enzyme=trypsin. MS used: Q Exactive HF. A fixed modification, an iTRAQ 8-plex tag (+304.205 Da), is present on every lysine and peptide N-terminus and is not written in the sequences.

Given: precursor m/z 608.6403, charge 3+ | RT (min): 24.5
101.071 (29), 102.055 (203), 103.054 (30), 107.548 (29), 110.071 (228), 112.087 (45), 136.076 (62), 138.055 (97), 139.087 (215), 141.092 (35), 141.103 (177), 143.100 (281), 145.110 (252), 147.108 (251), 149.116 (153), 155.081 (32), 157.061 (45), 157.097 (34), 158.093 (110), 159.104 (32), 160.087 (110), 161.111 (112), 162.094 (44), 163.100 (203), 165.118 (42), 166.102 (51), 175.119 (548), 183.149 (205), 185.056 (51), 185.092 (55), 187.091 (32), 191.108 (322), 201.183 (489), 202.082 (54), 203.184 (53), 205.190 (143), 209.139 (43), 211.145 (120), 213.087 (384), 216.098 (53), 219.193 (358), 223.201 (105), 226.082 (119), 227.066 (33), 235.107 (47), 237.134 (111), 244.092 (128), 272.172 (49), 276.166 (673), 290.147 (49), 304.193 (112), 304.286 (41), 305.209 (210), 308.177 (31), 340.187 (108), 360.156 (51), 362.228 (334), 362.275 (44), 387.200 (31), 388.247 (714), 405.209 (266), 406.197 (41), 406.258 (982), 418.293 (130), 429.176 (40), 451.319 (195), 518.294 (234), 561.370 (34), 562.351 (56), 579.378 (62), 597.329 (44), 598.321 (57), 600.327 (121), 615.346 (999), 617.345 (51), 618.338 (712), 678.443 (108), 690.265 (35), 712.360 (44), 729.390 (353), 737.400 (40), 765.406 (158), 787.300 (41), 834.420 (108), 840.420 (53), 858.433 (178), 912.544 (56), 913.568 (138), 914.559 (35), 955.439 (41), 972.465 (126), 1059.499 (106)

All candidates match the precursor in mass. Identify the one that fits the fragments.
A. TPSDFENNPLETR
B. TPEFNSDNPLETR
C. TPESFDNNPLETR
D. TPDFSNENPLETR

TPDFSNENPLETR, listed as D. b and y ions matched to peaks: 9 for A, 8 for B, 8 for C and 13 for D.

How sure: 99%
Matched peaks: 102.055: immonium E, 112.087: immonium R-NH3, 158.093: y1-NH3, 175.119: y1, 183.149: int PL-CO, 185.092: int PD-CO, 202.082: int SN, 211.145: int PL, 213.087: int PD, 216.098: int NE-CO, 226.082: int NE-H2O, 235.107: int FS, 244.092: int NE, 276.166: y2, 308.177: y5^2, 340.187: int PLE, 360.156: int PDF, 387.200: y3-H2O, 405.209: y3, 406.258: b1, 518.294: y4, 597.329: y5-H2O, 598.321: y5-NH3, 600.327: b3-H2O, 615.346: y5, 618.338: b3, 712.360: y6-NH3, 729.390: y6, 765.406: b4, 834.420: b5-H2O, 840.420: y7-H2O, 858.433: y7, 955.439: y8-NH3, 972.465: y8, 1059.499: y9